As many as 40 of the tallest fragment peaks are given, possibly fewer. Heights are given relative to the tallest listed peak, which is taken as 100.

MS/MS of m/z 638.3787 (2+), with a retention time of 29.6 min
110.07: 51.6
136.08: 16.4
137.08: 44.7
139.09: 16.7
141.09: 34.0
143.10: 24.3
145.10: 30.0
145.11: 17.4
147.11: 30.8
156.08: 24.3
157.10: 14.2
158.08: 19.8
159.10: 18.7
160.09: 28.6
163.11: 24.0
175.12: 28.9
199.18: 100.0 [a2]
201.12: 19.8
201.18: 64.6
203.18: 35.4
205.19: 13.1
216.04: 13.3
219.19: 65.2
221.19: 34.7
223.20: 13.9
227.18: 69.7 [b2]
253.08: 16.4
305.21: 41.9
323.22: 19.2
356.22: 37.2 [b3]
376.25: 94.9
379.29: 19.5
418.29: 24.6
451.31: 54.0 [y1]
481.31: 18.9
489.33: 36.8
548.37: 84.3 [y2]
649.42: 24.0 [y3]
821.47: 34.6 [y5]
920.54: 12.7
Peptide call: LIEVGDTPK(itraq8) 50%; IIEVGDTPK(itraq8) 50%
Observed mass: 1274.743 Da

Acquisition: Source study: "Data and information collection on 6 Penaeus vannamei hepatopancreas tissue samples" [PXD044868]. Species: Penaeus vannamei. Sample conditions: material: hepatopancreas; treatment: white spot syndrome virus infection; time: 12 h post infection. Proteolysis: trypsin. MS instrument: Q Exactive HF.